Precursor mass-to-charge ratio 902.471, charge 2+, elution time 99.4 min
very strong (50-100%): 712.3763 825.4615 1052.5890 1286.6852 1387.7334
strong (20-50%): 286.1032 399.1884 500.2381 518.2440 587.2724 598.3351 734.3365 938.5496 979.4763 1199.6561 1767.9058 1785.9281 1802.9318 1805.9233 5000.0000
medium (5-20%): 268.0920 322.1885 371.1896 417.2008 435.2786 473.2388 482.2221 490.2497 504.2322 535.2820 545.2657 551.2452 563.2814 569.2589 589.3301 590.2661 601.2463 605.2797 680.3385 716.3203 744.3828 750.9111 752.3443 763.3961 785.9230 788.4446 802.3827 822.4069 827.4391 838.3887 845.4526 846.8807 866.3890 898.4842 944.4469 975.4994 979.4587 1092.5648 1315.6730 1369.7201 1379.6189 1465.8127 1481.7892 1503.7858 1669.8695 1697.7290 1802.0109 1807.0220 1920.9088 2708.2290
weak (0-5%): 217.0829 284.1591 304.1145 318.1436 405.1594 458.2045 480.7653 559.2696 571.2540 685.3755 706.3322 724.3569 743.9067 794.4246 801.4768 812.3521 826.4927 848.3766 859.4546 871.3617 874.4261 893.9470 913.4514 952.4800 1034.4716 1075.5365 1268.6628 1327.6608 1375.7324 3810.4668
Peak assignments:
322.1885	y2 +FR
435.2786	y3 +L
598.3351	y4 +Y
712.3763	y5 +N
825.4615	y6 +I
938.5496	y7 +I
1052.5890	y8 +N
1199.6561	y9 +F
1286.6852	y10 +S
1387.7334	y11 +T
750.9111	y12^2 +L
794.4246	y13^2 +S
217.0829	b2 +DT
304.1145	b3 +S
417.2008	b4 +L
518.2440	b5 +T
605.2797	b6 +S
752.3443	b7 +F
866.3890	b8 +N
979.4763	b9 +I
1092.5648	b10 +I
1268.6628	y10-H2O
1369.7201	y11-H2O
685.3755	y11-H2O^2
785.9230	y13-NH3^2
286.1032	b3-H2O
399.1884	b4-H2O
500.2381	b5-H2O
587.2724	b6-H2O
734.3365	b7-H2O
848.3766	b8-H2O
1075.5365	b10-NH3
490.2497	a5
838.3887	a8
893.9470	precursor-NH3^2
Proposed sequence: DTSLTSFNIINYLFR [0.99]
Modified residues: none
Cleavages seen: 12 of 14
Measured neutral mass: 1802.927 Da
Stretches of unproven order: D1-T2, F14-R15

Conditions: The sample comes from Adineta vaga. Recorded for this sample: material: whole animal soluble protein extract. Proteins were proteolysed with trypsin. Mass spectrometer used: timsTOF Pro.